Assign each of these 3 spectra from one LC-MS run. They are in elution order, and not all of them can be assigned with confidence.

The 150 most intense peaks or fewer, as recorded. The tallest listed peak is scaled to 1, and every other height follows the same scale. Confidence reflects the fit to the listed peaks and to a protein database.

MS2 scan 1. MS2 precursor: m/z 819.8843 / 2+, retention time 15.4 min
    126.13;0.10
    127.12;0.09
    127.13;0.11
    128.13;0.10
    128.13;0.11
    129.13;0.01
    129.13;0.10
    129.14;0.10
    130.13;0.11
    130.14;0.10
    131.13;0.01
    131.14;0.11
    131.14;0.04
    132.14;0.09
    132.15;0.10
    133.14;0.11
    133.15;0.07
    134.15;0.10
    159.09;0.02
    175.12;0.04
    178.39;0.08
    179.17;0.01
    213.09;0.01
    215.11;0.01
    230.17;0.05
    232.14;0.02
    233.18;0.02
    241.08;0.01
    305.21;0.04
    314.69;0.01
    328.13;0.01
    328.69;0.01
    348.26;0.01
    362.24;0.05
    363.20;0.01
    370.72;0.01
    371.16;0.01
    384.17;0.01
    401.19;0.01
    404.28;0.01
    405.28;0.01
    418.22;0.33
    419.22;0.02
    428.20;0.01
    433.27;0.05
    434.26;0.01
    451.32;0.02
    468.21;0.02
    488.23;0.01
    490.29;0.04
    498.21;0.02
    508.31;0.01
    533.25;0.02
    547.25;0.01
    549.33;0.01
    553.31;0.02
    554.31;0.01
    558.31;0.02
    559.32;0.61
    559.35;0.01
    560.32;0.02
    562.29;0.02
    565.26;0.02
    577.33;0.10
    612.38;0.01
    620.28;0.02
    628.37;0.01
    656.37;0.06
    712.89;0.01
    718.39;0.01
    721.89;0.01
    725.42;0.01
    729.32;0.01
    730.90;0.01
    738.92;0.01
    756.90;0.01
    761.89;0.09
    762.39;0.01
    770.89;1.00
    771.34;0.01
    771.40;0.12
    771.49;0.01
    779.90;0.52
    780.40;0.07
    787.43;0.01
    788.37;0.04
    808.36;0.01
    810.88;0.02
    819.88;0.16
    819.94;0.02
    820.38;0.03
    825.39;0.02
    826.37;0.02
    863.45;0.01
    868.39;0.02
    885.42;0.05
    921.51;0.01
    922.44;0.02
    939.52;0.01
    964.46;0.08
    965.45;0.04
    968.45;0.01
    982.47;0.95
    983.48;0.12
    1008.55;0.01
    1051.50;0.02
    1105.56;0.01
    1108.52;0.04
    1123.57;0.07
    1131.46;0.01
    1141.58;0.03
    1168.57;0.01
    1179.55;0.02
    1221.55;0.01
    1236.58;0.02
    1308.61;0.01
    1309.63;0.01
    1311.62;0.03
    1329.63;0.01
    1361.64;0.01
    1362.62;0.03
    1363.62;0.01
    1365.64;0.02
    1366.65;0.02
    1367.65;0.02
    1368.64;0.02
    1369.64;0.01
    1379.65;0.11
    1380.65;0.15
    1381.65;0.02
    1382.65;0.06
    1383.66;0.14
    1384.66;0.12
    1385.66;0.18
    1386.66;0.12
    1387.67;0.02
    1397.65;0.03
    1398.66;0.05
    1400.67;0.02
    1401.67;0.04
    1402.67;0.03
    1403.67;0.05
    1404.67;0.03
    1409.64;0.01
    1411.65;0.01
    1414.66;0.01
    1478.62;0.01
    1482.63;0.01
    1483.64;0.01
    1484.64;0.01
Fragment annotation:
ion	m/z
y1	175.12
y2	232.14
y3	418.22
y4	533.25
y5	620.28
y7	788.37
y8	885.42
y9	982.47
b1	362.24
b2	433.27
b3	490.29
b10	1221.55
y2-17	215.11
y3-17	401.19
y7-17	771.34
y8-17	868.39
y9-18	964.46
y9-17	965.45
y10-98	1051.50
y10-18	1131.46
y11-98	1108.52
y12-98	1179.55
b4-98	559.32
b5-98	656.37
b8-98	921.51
b9-98	1008.55
b10-98	1123.57
a2	405.28
prec-98(2+)	770.89
prec-18(2+)	810.88
prec(2+)	819.88
internal PPPA	363.20
internal PASD	371.16
internal PPASD	468.21
internal PPPASD	565.26
immonium W	159.09
cleaved tag	305.21
reporter	126.13
reporter	127.12
reporter	127.13
reporter	128.13
reporter	128.13
reporter	129.13
reporter	129.13
reporter	129.14
reporter	130.13
reporter	130.14
reporter	131.13
reporter	131.14
reporter	131.14
reporter	132.14
reporter	132.15
reporter	133.14
reporter	133.15
reporter	134.15
y3 M+1	419.22
b4-98 M+1	560.32
prec-98(2+) M+1	771.40
prec(2+) M+1	820.38
y9 M+1	983.48
Candidate sequences:
  [+304.2071]-GAGS[+79.9663]PPPASDWGR, very high
Mods: a TMTpro tag on the N-terminus and phosphorylation on S4
Chemical formula: C62[13C]7H105N18[15N]2O24P
Theoretical neutral mass: 1637.7524 Da
Error: +1.0 ppm
Backbone bonds with an ion: 11 of 12
Order taken from the database: P7-A8

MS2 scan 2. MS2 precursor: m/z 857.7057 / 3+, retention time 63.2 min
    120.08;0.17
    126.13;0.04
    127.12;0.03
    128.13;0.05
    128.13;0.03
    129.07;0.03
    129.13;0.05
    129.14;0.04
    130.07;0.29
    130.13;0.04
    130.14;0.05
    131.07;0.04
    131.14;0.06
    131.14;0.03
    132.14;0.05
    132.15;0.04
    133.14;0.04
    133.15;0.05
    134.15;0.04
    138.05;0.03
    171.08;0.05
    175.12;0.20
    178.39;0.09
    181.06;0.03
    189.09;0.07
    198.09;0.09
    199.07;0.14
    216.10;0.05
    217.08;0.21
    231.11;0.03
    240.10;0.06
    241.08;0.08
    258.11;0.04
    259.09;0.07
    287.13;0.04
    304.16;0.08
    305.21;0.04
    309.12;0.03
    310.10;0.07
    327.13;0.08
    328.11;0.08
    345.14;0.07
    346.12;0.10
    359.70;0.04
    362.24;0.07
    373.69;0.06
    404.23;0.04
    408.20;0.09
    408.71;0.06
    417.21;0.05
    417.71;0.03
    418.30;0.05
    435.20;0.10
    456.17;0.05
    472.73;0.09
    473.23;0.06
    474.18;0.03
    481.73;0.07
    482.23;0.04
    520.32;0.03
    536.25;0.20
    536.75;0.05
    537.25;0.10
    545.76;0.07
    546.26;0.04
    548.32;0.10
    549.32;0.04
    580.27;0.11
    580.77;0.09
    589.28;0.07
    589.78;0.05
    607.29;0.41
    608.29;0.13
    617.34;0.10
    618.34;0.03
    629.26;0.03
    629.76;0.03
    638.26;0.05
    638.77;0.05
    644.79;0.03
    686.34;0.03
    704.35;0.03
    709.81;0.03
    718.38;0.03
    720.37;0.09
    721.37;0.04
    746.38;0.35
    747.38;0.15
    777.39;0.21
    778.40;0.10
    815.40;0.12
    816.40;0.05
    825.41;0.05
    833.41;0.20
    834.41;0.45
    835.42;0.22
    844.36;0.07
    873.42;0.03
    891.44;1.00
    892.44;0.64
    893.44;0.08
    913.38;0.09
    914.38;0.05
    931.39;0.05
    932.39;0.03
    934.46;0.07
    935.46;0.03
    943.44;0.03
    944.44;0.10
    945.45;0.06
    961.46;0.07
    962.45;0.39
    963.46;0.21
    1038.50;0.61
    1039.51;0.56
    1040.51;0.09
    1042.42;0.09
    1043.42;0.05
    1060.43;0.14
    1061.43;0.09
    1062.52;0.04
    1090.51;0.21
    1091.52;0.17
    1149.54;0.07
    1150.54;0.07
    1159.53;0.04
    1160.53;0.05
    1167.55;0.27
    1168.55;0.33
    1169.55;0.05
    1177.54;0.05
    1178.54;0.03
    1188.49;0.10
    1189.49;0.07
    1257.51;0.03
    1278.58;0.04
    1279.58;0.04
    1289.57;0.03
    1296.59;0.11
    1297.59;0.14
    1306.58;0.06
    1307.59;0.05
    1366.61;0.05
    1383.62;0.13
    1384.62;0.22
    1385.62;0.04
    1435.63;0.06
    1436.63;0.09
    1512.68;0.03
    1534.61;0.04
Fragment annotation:
ion	m/z
y1	175.12
y2	304.16
y3	435.20
y4	536.25
y5	607.29
y6	720.37
y7	777.39
y8	834.41
y9	891.44
y10	1038.50
y11	1167.55
y12	1296.59
y13	1383.62
b1	362.24
b2	548.32
b4	844.36
b5	931.39
b6	1060.43
b7	1188.49
y2-17	287.13
y5-18	589.28
y9-18	873.42
y11-18	1149.54
y12-18	1278.58
b3-98	617.34
b4-98	746.38
b5-98	833.41
b5-18	913.38
b6-98	962.45
b6-18	1042.42
b7-98	1090.51
b8-98	1177.54
b8-18	1257.51
b9-98	1306.58
b10-98	1435.63
a2	520.32
internal ES-28	189.09
internal QS-18	198.09
internal ES-18	199.07
internal QS	216.10
internal ES	217.08
internal EQ-18	240.10
internal EE-18	241.08
internal EQ	258.11
internal EE	259.09
internal SEQ-18	327.13
internal ESE-18	328.11
internal SEQ	345.14
internal ESE	346.12
internal ESEQ	474.18
immonium F	120.08
cleaved tag	305.21
reporter	126.13
reporter	127.12
reporter	128.13
reporter	128.13
reporter	129.13
reporter	129.14
reporter	130.13
reporter	130.14
reporter	131.14
reporter	131.14
reporter	132.14
reporter	132.15
reporter	133.14
reporter	133.15
reporter	134.15
y4 M+1	537.25
b2 M+1	549.32
y5 M+1	608.29
b3-98 M+1	618.34
y6 M+1	721.37
b4-98 M+1	747.38
y7 M+1	778.40
y8 M+1	835.42
y9 M+1	892.44
y9 M+2	893.44
b5-18 M+1	914.38
b5 M+1	932.39
b6-98 M+1	963.46
y10 M+1	1039.51
y10 M+2	1040.51
b6-18 M+1	1043.42
b6 M+1	1061.43
b7-98 M+1	1091.52
y11-18 M+1	1150.54
y11 M+1	1168.55
y11 M+2	1169.55
b8-98 M+1	1178.54
b7 M+1	1189.49
y12-18 M+1	1279.58
y12 M+1	1297.59
b9-98 M+1	1307.59
y13 M+1	1384.62
y13 M+2	1385.62
b10-98 M+1	1436.63
Candidate sequences:
  [+304.2071]-GWS[+79.9663]ESEQSEEFGGGIATMER, very high
Mods: a TMTpro tag on the N-terminus and phosphorylation on S3
Chemical formula: C99[13C]7H161N26[15N]2O42PS
Theoretical neutral mass: 2570.0957 Da
Error: -0.2 ppm
Backbone bonds with an ion: 18 of 19
Order taken from the database: S3-E4

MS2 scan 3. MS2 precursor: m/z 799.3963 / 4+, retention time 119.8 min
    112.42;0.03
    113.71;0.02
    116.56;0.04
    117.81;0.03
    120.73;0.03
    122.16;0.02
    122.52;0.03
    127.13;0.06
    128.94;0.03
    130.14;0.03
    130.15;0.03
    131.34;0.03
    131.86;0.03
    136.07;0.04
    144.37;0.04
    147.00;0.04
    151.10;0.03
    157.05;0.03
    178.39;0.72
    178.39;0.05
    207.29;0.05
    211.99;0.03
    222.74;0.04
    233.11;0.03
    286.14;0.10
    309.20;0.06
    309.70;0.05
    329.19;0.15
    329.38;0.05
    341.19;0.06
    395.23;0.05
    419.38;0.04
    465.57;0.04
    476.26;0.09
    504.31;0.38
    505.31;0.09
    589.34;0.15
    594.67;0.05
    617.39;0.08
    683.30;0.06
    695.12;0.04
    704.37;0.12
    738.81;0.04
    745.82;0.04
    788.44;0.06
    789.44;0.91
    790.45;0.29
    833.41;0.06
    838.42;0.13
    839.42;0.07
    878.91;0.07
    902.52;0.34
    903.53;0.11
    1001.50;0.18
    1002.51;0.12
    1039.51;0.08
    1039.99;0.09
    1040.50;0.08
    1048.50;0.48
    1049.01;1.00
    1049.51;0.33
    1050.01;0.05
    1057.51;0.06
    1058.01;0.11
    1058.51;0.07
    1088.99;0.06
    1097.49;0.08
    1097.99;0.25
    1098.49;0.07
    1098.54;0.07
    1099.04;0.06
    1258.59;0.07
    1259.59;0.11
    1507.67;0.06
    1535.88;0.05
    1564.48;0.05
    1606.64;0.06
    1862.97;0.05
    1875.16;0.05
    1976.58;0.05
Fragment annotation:
ion	m/z
y3	329.19
y4	476.26
y5	589.34
y6	704.37
y7	833.41
y9	1001.50
y11	1258.59
y19(2+)	1097.49
b3	504.31
b4	617.39
b6	789.44
b7	902.52
b13	1535.88
y19-98(2+)	1048.50
internal LGD	286.14
internal PSR	341.19
reporter	127.13
reporter	130.14
b3 M+1	505.31
b6 M+1	790.45
b7 M+1	903.53
y9 M+1	1002.51
y19-98(2+) M+1	1049.01
y19-98(2+) M+2	1049.51
y19-98(2+) M+3	1050.01
Candidate sequences:
  [+304.2071]-GAALGDLVPSRPPSFS[+79.9663]PC[+57.0215]PAEDLFPGR, moderate
  [+304.2071]-GAALGDLVPSRPPS[+79.9663]FSPC[+57.0215]PAEDLFPGR, very low
  [+304.2071]-GAALGDLVPS[+79.9663]RPPSFSPC[+57.0215]PAEDLFPGR, very low
The site of the modification is ambiguous.

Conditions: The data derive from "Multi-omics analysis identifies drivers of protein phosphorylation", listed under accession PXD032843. Sampled organism(s): Mus musculus. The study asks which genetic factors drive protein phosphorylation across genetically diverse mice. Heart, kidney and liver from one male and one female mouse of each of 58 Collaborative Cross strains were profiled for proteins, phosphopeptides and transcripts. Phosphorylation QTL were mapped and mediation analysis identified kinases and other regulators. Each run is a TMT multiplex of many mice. Recorded for this sample: strain: Collaborative Cross strains (mixed in multiplex); material: kidney; treatment: fasted 6 hours; extract: Fe-NTA phosphopeptide enrichment; multiplexed samples: male and female mice of 58 Collaborative Cross strains plus pooled reference. Protease used: trypsin. The fragments were produced by HCD.